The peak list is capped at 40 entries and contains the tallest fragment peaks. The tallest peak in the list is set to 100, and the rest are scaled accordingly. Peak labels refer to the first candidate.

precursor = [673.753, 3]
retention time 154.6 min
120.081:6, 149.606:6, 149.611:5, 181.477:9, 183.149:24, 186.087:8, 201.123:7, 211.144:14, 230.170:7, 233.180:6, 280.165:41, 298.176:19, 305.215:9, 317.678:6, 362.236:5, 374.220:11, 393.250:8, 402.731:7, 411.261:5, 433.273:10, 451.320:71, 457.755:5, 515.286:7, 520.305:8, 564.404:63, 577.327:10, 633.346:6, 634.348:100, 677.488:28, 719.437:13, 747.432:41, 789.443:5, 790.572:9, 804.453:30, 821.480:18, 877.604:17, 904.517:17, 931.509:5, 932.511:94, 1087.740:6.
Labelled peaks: 451.320: y1 +K[+304.2071]; 564.404: y2 +L; 677.488: y3 +L; 790.572: y4 +L; 877.604: y5 +S; 1087.740: y7 +PL; 362.236: b1 +[+304.2071]-G; 433.273: b2 +A; 520.305: b3 +S; 577.327: b4 +G; 634.348: b5 +G; 747.432: b6 +I; 804.453: b7 +G; 932.511: b8 +Q; 719.437: a6; 904.517: a8; 183.149: int(PL-CO); 186.087: int(GQ); 201.123: int(LS); 211.144: int(PL); 280.165: int(PLS-H2O); 298.176: int(PLS); 411.261: int(PLSL); 305.215: intact tag
Assignment: [+304.2071]-GASGGIGQPLSLLLK[+304.2071], 99%
Modifications: a TMTpro tag on the N-terminus and a TMTpro tag on K15
Theoretical neutral mass: 2018.2385 Da
Backbone bonds with an ion: 13 of 14
Measured neutral mass: 2018.237 Da

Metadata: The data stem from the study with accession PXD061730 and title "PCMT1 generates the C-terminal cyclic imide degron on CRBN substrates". Species listed for the study: Homo sapiens and Mus musculus. Conditions of this sample: run type: fraction series; material: hippocampus; tmt channels: wild type and Crbn knockout mice (4 each); fraction: 14. Proteins were digested with trypsin. Fragmentation was carried out by HCD, with Orbitrap Eclipse as the instrument.